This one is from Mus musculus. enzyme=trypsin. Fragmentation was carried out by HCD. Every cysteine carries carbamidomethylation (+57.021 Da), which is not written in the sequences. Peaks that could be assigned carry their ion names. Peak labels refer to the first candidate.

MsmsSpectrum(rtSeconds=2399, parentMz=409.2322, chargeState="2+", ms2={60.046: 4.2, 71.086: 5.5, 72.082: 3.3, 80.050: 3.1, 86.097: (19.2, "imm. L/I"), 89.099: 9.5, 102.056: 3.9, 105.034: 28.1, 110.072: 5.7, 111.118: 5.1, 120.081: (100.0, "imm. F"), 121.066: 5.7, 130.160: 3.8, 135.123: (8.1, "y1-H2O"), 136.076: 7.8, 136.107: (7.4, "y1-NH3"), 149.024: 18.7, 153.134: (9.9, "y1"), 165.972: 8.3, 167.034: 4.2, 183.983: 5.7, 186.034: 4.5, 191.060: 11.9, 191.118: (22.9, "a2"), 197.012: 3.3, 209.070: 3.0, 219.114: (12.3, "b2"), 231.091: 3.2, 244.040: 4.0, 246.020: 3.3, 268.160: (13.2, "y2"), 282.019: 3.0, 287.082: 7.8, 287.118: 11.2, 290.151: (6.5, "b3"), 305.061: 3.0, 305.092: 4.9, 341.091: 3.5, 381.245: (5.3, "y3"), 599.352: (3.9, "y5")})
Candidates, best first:
#1 FAAFIDK[+6.0201] (99%)
Chemical formula: C34[13C]6H58N8O10 | Theoretical neutral mass: 816.4477 Da | Error: +2.6 ppm | Matched intensity: 52% | Bonds covered: 5 of 6 | Order not fixed by the main ion series: F1-A2